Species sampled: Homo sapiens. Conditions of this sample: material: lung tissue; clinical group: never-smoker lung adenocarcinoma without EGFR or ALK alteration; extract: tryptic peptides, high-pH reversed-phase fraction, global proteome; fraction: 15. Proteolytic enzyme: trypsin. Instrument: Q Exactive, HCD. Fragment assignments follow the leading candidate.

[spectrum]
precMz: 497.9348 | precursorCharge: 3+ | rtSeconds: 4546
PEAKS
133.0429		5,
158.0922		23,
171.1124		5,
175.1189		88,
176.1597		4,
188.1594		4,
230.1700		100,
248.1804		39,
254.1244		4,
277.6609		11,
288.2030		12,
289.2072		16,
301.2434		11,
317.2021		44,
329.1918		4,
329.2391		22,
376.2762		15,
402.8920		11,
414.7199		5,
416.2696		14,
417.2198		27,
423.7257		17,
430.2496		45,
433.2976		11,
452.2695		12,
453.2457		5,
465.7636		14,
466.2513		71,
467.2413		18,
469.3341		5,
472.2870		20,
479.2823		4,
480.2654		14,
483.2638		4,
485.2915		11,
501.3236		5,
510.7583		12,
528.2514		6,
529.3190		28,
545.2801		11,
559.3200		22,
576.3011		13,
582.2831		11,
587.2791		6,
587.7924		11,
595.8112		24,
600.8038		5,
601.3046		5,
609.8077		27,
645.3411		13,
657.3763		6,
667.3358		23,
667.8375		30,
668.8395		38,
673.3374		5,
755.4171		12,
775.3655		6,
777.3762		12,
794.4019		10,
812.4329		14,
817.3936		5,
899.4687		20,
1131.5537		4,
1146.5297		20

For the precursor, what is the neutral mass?
1490.783 Da, the result of (m/z minus 1.00728) times 3.

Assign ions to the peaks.
230.17 -> tag ion, 175.12 -> y1, 609.81 -> b10^2, 158.09 -> y1-17, 559.32 -> y5, 329.24 -> b1, 1146.53 -> y11-17, 899.47 -> y9-17, 472.29 -> y4, 467.24 -> b7^2, 416.27 -> b2, 812.43 -> y8-17, 576.30 -> b3, 755.42 -> y7-17, 777.38 -> b6, 510.76 -> b8^2, 582.28 -> y11^2, 301.24 -> a1, 601.30 -> b10-18^2 iso1, 600.80 -> b10-18^2, 133.04 -> immonium C(cam)

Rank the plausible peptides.
[+229.1629]-VSC[+57.0215]SGGRSPTVR
Est. probability: 0.99